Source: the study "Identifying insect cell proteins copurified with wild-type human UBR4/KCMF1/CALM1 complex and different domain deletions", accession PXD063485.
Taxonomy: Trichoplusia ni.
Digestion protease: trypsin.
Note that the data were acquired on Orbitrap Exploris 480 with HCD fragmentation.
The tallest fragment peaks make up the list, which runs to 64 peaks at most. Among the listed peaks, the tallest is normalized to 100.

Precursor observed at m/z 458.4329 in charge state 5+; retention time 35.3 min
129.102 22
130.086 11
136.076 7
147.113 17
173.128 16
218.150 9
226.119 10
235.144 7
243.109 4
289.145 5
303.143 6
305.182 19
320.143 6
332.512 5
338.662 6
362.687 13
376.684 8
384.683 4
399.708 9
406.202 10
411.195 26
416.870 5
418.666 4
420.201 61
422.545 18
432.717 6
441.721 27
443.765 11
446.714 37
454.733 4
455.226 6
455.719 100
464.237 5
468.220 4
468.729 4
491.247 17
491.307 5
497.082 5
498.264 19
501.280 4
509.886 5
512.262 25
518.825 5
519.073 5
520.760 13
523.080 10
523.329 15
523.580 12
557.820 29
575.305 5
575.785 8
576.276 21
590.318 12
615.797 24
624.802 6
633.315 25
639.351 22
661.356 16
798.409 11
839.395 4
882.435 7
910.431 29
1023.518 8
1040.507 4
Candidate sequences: {"AGGHC(cam)RLSAIPQNQHAVADSAK": "99%"}
Modified residues: carbamidomethylation on C5; Monoisotopic mass: 2287.1240 Da; Share of listed intensity explained: 59%; Cleavages seen: 13 of 21; Protein: Talin-1 isoform X1 (LOC113499982, A0A7E5W6Y1); Organism: Trichoplusia ni; Precursor neutral mass: 2287.128 Da; Order not shown by the fragments: A1-R6, P11-Q12, N13-Q14, A18-D19
Fragment matches: y(1)-H2O (129.102), y(1)-NH3 (130.086), y(1) (147.113), y(2) (218.150), int. PQ (226.119), int. QN (243.109), y(3) (305.182), b(6)^2+ (320.143), b(7)^2+ (376.684), y(8)^2+ (399.708), b(8)-H2O^2+ (411.195), y(12)^3+ (422.545), b(9)-H2O^2+ (446.714), y(9)-H2O^2+ (454.733), y(9)-NH3^2+ (455.226), b(9)^2+ (455.719), int. PQNQ (468.220), y(5) (491.247), b(10)^2+ (512.262), y(10)^2+ (520.760), y(11)-H2O^2+ (575.785), y(11)-NH3^2+ (576.276), y(6) (590.318), y(12)-NH3^2+ (624.802), y(12)^2+ (633.315), y(7) (661.356), y(8) (798.409), b(8) (839.395), a(9) (882.435), b(9) (910.431), b(10) (1023.518), y(10) (1040.507)